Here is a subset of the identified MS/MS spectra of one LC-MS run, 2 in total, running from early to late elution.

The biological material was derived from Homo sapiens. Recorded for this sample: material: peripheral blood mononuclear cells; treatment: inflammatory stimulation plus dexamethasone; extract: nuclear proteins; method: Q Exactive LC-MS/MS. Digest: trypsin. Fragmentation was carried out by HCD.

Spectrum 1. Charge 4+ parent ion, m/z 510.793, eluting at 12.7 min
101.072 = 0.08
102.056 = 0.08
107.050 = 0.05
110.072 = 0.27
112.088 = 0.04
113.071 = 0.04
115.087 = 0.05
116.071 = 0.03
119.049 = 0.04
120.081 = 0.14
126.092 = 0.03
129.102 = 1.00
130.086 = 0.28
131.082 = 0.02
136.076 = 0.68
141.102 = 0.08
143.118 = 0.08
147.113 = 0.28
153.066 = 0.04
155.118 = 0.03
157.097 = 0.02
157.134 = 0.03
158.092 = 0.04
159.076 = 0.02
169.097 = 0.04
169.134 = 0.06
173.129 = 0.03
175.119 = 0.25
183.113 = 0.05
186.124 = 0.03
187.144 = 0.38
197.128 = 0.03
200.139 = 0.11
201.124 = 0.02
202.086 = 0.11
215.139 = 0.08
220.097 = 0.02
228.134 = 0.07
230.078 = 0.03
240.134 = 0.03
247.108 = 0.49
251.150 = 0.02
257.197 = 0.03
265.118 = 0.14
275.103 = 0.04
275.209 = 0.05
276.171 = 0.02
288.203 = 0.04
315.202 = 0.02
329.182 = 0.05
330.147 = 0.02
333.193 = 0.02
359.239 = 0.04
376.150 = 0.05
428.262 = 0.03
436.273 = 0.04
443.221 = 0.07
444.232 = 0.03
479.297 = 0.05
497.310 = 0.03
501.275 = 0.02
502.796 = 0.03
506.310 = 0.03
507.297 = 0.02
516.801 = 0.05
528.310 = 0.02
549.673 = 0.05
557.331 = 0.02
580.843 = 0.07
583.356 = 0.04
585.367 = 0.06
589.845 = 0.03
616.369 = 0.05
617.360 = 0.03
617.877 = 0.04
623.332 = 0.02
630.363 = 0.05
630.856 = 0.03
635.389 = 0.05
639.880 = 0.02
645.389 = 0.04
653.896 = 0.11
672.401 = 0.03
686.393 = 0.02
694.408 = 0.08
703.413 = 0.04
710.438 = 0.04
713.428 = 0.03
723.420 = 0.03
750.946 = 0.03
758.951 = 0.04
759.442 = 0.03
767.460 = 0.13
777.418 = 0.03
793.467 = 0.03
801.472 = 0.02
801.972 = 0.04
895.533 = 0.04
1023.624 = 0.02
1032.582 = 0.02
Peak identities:
ion	m/z
a1	102.06
immonium H	110.07
immonium R-NH3	112.09
immonium F	120.08
y1-H2O	129.10
y1-NH3	130.09
immonium Y	136.08
y1	147.11
y2-H2O	257.20
a2	265.12
b2-H2O	275.10
y2	275.21
internal TIN	329.18
internal GFK	333.19
b3-H2O	376.15
y4	479.30
y14^3	549.67
y15^3	583.36
y10^2	585.37
y6	635.39
y11-NH3^2	645.39
y11^2	653.90
y12^2	710.44
y13-NH3^2	758.95
y13^2	767.46
Top candidate: EYTINIHKRIHGVGFKK
Conf.: confident
Close rivals: none
PTMs: none; Elemental formula: C94H150N28O23

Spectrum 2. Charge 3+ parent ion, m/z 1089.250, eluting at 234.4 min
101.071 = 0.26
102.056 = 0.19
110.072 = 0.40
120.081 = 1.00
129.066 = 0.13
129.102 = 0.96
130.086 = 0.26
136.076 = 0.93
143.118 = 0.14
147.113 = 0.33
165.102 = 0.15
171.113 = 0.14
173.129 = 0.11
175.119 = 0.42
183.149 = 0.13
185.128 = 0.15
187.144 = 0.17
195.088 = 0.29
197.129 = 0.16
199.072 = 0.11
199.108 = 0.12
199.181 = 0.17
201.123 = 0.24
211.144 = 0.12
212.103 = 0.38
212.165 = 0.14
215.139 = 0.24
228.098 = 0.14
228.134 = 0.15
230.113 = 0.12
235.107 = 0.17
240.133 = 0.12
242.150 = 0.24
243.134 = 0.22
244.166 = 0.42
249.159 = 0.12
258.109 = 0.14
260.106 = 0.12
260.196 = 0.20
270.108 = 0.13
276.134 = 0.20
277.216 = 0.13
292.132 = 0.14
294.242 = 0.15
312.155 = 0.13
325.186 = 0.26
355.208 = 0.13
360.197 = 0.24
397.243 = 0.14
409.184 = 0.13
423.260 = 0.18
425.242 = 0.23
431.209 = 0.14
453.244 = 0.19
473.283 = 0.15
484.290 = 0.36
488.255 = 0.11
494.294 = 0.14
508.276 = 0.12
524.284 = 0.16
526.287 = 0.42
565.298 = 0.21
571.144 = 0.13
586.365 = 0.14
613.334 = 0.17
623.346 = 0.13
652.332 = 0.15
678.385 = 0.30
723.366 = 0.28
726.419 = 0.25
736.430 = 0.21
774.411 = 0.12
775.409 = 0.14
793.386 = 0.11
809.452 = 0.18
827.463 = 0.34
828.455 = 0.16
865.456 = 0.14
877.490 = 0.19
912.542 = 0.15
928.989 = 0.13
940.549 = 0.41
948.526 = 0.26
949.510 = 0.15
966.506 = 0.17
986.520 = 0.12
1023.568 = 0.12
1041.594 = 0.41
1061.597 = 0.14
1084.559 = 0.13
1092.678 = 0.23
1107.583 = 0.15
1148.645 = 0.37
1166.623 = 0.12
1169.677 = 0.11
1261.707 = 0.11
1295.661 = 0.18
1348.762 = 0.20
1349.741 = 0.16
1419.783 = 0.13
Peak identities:
ion	m/z
immonium Q	101.07
immonium E	102.06
b2-NH3^2	120.08
y1-H2O	129.10
y1-NH3	130.09
immonium Y	136.08
y1	147.11
y2	260.20
y6-NH3^2	360.20
y3	423.26
b4	484.29
y4	494.29
b5	613.33
b12^2	678.39
b6	726.42
y6	736.43
b7-H2O	809.45
b7	827.46
y7	865.46
b16^2	928.99
b8	940.55
y8	966.51
b9-H2O	1023.57
b9	1041.59
y9-H2O	1061.60
b19-H2O^2	1084.56
y10	1166.62
b10	1169.68
y11	1295.66
Top candidate: RVLDELTLTKADLEMQIESLTEELAYLK isolated at M+1
Conf.: probable
Close rivals: none
PTMs: none; Elemental formula: C144H242N34O49S